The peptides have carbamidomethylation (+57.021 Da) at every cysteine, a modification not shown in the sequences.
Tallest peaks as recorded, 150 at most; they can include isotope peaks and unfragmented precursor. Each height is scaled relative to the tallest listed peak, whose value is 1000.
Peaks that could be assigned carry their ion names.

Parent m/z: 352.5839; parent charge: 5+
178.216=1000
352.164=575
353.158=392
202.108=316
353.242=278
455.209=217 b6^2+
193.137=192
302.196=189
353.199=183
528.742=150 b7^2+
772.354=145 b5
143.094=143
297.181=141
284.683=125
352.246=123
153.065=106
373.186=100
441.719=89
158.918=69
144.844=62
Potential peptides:
#1 YREWHHFLVVNMK (prob. 90%)
Elemental formula: C83H119N23O18S; Theoretical neutral mass: 1757.8824 Da; Mass error: +0.4 ppm; Explained intensity: 11%; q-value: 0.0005; Species: Homo sapiens; Measured neutral mass: 1757.883 Da; Order not shown by the fragments: Y1-H5, L8-K13

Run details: Sample species: Homo sapiens. Sample details: strain: HEK293T; material: cells; genotype: mysterin RING finger and RZ finger mutant (H4014N/H4509A) overexpression; extract: K-ε-GG ubiquitin remnant peptide enrichment. The digest was prepared with trypsin. The instrument was Orbitrap Fusion Lumos, and the fragmentation method was HCD.